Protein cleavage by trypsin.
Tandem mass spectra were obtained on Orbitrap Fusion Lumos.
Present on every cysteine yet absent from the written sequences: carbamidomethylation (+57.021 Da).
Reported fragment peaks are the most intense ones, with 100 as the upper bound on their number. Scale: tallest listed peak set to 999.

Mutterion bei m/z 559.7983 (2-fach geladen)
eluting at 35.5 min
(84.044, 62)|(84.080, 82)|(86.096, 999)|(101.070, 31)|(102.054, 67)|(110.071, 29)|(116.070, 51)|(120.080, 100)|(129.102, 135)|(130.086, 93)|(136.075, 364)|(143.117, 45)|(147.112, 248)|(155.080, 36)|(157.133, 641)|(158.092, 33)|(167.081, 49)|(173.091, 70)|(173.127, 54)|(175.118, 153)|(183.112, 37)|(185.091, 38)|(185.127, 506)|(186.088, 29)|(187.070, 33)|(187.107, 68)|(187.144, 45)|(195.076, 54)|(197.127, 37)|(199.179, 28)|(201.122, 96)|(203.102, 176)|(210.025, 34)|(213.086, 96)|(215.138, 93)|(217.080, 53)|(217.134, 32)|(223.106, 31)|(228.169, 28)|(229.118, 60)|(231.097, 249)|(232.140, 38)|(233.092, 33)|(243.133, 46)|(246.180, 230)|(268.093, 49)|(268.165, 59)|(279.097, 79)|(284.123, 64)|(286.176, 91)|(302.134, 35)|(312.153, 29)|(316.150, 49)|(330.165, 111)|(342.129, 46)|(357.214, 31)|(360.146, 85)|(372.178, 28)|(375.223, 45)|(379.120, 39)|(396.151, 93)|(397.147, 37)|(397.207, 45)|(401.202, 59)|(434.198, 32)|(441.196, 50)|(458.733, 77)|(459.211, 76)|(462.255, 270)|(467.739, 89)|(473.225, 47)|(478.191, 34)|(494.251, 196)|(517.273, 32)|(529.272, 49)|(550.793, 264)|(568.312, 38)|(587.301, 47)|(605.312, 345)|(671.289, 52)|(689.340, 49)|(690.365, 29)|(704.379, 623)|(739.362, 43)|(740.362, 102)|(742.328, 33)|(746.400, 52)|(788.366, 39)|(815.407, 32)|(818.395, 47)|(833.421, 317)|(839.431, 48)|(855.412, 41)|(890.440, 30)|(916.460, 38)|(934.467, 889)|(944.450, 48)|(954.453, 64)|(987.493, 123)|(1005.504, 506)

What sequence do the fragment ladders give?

Precursor record: m/z 559.7983 | charge 2+ | neutral mass 1117.582 Da.

The y series is read from the C-terminus and starts from water plus a proton (19.018):
y1 147.112: +128.094 = K
y2 246.180: +99.068 = V
y3 375.223: +129.043 = E
y4 462.255: +87.032 = S
y5 605.312: +143.057 = E(+14.02)
y6 704.379: +99.067 = V
y7 833.421: +129.042 = E
y8 934.467: +101.046 = T
y9 1005.504: +71.037 = A
From the last y ion to the whole peptide (MH+): 113.09 = L/I

From a start of one proton (1.007), the b ions read from the N-terminal end:
b2 185.127: +184.120 = perhaps A + L/I (order unknown)
b3 286.176: +101.049 = T

Matched peptide: IATEVE(me)SEVK. Calculated mass: 1117.587 Da. These steps cannot tell L from I.

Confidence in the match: 90%
Marked peaks:
- imm. E-H2O, 84.044
- imm. K-NH3, 84.080
- imm. L/I, 86.096
- imm. E, 102.054
- y1-H2O, 129.102
- y1-NH3, 130.086
- y1, 147.112
- int. AT-H2O, 155.080
- a2, 157.133
- int. AT, 173.091
- b2, 185.127
- int. EV-CO, 201.122
- int. TE-CO, 203.102
- int. TE-H2O, 213.086
- int. VE(me)-CO, 215.138
- int. SE, 217.080
- y2-H2O, 228.169
- int. EV, 229.118
- int. TE, 231.097
- int. VE(me), 243.133
- y2, 246.180
- b3-H2O, 268.165
- int. ATE-H2O, 284.123
- b3, 286.176
- int. ATE, 302.134
- int. TEV-H2O, 312.153
- int. SEV, 316.150
- int. TEV, 330.165
- y3-H2O, 357.214
- y3, 375.223
- b4-H2O, 397.207
- int. ATEV, 401.202
- y8-H2O^2+, 458.733
- y4, 462.255
- y8^2+, 467.739
- int. TEVE(me), 473.225
- y9-H2O^2+, 494.251
- precursor-H2O^2+, 550.793
- y5-H2O, 587.301
- y5, 605.312
- y6, 704.379
- y7-H2O, 815.407
- y7, 833.421
- b8-H2O, 855.412
- y8-H2O, 916.460
- y8, 934.467
- y9-H2O, 987.493
- y9, 1005.504